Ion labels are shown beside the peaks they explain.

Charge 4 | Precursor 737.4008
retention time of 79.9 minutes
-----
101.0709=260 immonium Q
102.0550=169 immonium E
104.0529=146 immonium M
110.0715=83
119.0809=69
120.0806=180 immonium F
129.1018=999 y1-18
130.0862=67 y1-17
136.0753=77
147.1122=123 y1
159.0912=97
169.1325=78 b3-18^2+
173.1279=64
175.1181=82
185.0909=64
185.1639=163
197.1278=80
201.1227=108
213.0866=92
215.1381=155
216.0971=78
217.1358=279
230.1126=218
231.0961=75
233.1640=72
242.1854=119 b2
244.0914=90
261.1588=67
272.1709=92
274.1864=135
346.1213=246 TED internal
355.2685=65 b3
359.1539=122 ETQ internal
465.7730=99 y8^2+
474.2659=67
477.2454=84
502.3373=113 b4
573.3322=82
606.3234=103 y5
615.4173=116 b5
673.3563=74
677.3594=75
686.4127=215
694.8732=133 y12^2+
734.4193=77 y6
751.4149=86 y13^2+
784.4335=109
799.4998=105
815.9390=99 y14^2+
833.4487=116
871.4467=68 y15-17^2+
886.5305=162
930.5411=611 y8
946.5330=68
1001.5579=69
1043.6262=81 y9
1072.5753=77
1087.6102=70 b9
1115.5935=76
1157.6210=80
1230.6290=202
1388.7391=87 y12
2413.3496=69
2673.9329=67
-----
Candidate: LKLFLNETQTQEITEDIPVKTLNMK
Estimated probability: 0.99
Other contenders: -
Modifications: none; Monoisotopic mass: 2945.5784 Da; Matched intensity: 52%; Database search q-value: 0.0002; Organism: Homo sapiens; Observed mass: 2945.574 Da; Residues the ladder does not order: L1-K2, N6-Q9, T10-Q11, T14-D16, P18-V19, T21-M24

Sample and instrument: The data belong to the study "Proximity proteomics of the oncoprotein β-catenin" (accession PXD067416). Taxonomy: Homo sapiens. Digestion of the proteins employed trypsin. The peptide ions were fragmented by HCD; the mass spectrometer was LTQ Orbitrap Velos.